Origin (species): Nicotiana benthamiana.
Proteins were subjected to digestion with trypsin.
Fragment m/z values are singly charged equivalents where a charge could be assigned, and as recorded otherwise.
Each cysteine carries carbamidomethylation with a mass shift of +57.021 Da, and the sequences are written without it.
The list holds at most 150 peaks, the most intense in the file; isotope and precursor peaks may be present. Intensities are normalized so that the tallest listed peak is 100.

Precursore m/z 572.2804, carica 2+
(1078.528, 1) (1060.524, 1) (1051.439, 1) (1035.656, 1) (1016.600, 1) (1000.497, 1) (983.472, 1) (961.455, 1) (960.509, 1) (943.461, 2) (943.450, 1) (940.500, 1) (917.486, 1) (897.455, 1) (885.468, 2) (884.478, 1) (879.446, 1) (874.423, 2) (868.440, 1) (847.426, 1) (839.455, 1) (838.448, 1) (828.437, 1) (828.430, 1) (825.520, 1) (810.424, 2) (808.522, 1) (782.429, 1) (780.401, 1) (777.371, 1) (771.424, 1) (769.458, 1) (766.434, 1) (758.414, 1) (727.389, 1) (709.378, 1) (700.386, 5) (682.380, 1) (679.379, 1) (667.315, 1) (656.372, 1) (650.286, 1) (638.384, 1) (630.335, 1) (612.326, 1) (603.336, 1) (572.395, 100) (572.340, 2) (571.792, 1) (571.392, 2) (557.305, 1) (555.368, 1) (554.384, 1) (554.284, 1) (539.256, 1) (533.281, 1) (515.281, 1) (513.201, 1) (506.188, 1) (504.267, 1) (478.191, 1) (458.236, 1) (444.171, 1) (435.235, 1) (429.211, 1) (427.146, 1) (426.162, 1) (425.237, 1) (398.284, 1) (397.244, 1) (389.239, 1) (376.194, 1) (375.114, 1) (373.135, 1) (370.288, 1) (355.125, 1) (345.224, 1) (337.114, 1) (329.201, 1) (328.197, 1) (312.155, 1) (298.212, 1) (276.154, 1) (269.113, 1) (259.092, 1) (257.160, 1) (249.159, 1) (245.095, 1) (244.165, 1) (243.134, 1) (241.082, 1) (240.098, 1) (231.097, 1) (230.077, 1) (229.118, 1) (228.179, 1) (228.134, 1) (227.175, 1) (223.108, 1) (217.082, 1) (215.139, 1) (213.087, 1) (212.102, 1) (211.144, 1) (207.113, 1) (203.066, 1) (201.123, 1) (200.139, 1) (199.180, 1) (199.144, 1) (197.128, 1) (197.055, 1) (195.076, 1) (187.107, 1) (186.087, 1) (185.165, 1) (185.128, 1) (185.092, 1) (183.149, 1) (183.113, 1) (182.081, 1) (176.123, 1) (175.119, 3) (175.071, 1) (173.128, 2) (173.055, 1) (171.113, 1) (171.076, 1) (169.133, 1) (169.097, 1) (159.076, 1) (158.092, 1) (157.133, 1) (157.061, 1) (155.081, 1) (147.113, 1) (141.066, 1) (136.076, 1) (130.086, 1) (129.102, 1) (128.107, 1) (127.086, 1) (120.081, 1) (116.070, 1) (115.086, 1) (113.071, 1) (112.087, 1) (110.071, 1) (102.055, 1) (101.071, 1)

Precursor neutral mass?
The neutral mass is 1142.546 Da, from (m/z − 1.00728) × 2.

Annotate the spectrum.
175.119: y1+ +R, 700.386: y6+, 771.424: y7+ +A, 885.468: y9+ +GG, 259.092: b2+ +[+42.0106]-ES, 373.135: b4+ +GG, 444.171: b5+ +A, 158.092: y1-NH3+, 868.440: y9-NH3+, 241.082: b2-H2O+, 355.125: b4-H2O+, 426.162: b5-H2O+, 231.097: a2+, 186.087: internal-GGA, 102.055: imm. E, 110.071: imm. H, 112.087: imm. R-NH3, 120.081: imm. F, 176.123: y1+ 13C

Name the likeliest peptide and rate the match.
- [+42.0106]-ESGGAFAGLHR (0.99)